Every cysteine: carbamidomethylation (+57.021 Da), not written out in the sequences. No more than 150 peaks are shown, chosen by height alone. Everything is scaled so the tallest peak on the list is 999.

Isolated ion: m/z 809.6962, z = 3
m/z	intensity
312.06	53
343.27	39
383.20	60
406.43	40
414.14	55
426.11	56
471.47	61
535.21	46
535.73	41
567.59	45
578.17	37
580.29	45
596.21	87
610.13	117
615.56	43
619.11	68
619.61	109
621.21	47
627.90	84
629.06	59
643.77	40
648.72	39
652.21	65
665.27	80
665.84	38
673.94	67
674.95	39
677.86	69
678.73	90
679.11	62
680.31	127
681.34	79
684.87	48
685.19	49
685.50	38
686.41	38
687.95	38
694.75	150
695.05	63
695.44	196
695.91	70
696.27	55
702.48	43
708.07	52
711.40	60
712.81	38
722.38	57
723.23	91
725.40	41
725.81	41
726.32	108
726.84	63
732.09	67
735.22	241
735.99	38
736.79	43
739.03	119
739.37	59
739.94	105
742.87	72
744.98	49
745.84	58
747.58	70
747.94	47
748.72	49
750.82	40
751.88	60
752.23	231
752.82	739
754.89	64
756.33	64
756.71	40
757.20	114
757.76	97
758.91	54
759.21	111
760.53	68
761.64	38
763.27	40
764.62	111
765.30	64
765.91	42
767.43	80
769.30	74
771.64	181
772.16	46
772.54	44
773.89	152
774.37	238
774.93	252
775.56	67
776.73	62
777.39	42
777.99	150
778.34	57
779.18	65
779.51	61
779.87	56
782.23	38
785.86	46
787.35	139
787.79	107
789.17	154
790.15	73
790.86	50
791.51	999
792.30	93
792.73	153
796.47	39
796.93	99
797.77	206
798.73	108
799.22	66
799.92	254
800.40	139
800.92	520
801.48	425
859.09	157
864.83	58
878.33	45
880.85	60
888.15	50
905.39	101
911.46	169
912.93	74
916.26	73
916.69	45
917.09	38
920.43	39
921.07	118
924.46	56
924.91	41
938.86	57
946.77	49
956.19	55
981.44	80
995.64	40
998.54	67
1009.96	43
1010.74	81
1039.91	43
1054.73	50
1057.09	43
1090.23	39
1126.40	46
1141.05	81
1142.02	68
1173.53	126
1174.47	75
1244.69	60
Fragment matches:
y5	596.21
y8 +VTD	911.46
y10 +DF	1173.53
y12 2+ +NA	680.31
y18 3+	695.44
b6	610.13
b7 +E	739.37
b12 2+	627.90
b14 2+ +DF	759.21
b16 2+ +VT	859.09
b21 2+	1141.05
y10 M+1	1174.47
Peptide candidates: {"GSAKEHEESNNADFVTDYTNAK": 0.90}
Modifications: none
Molecular formula: C101H151N29O41
Error: +1.9 ppm
Matched intensity: 10%
Bond coverage: 9 of 21
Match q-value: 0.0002
Precursor neutral mass: 2426.067 Da
Residues the ladder does not order: G1-K4, E5-H6, E8-N10, N11-A12, D13-F14, V15-T16, Y18-A21

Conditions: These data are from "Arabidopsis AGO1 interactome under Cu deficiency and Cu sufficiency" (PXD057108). The sample originates from Arabidopsis thaliana. Sample details: strain: Col-0; material: seedlings; time: 12 days growth; extract: Strep-Tactin affinity purification of TST-AGO1 complexes. Digest: trypsin. Fragmentation: CID; instrument: Orbitrap Fusion. Fragment masses are of low resolution, good to about 0.5 m/z.